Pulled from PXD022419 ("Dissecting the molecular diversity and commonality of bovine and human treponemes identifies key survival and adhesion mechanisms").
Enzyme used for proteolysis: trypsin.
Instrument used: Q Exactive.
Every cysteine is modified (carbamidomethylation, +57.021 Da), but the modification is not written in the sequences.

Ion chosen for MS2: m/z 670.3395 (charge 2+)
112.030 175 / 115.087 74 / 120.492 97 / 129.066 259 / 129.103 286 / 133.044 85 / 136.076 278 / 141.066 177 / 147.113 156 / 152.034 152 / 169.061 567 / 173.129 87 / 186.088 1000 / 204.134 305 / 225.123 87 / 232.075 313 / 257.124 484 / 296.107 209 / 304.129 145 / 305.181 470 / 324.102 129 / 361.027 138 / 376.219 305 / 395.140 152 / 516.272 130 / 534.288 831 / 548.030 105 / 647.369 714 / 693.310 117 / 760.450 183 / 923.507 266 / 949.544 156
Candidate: GQACYLIGTATGK
Estimated probability: 99%
Other possibilities: none
Modified residues: only the fixed ones | Molecular formula: C57H94N16O19S | Calculated mass: 1338.6602 Da | Share of listed intensity explained: 81% | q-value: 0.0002 | Source protein: Uncharacterized protein (TPE_2138, S5ZPS6) | Position in protein: 46-58 | Residues whose order the peaks leave open: G1-Q2, G8-T9
Identified fragments:
112.030 175 <none> / 115.087 74 <none> / 120.492 97 <none> / 129.066 259 <none> / 129.103 286 <y1-H2O> / 133.044 85 <immonium C(cam)> / 136.076 278 <immonium Y> / 141.066 177 <none> / 147.113 156 <y1> / 152.034 152 <none> / 169.061 567 <b2-NH3> / 173.129 87 <none> / 186.088 1000 <b2> / 204.134 305 <y2> / 225.123 87 <none> / 232.075 313 <AC internal> / 257.124 484 <b3> / 296.107 209 <CY-CO internal> / 304.129 145 <none> / 305.181 470 <y3> / 324.102 129 <CY internal> / 361.027 138 <none> / 376.219 305 <y4> / 395.140 152 <ACY internal> / 516.272 130 <y6-H2O> / 534.288 831 <y6> / 548.030 105 <none> / 647.369 714 <y7> / 693.310 117 <b6> / 760.450 183 <y8> / 923.507 266 <y9> / 949.544 156 <none>